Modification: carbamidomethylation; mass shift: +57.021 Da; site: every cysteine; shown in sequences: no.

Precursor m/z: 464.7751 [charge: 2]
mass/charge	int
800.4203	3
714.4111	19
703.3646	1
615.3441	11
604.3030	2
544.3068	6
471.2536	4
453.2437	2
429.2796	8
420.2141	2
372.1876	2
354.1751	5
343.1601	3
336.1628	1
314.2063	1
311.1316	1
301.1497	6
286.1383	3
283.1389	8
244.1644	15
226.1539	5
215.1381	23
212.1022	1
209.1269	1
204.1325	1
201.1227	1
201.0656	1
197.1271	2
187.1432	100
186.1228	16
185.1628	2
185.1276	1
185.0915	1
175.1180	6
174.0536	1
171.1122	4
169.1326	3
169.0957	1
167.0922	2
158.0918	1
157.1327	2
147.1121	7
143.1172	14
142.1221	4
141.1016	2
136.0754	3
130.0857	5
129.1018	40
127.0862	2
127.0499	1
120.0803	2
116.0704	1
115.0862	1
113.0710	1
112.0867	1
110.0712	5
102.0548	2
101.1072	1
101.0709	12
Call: TIVADGKPK
Probability correct: 99%
Mods: none
Elemental formula: C41H73N11O13
Calculated monoisotopic mass: 927.5389 Da
Precursor mass error: -3.5 ppm
Explained intensity: 75%
Bonds covered: 6 of 8
Neutral mass: 927.536 Da
Interpreted peaks: {"101.1072": "Imm-K", "129.1018": "y1-H2O", "130.0857": "y1-NH3", "143.1172": "int. VA-CO", "147.1121": "y1", "171.1122": "int. VA", "186.1228": "int. GK", "187.1432": "a2", "197.1271": "b2-H2O", "215.1381": "b2", "226.1539": "y2-H2O", "244.1644": "y2", "286.1383": "int. VAD", "301.1497": "int. DGK", "314.2063": "b3", "343.1601": "int. VADG", "372.1876": "int. ADGK", "429.2796": "y4", "544.3068": "y5", "615.3441": "y6", "714.4111": "y7"}

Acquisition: The digestion used trypsin. Instrument used: Q Exactive HF. Fragmentation used: HCD.